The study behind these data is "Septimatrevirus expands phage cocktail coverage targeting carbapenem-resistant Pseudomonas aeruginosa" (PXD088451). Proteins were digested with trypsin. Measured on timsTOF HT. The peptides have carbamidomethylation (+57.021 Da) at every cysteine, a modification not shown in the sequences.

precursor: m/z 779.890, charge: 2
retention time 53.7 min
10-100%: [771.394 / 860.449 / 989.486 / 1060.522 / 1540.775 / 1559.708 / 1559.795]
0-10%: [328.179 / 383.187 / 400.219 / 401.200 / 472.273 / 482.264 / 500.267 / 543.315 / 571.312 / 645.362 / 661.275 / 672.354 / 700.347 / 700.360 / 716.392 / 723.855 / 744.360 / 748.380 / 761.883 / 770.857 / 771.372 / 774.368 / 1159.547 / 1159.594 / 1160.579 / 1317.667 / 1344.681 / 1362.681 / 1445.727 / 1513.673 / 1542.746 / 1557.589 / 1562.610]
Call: none found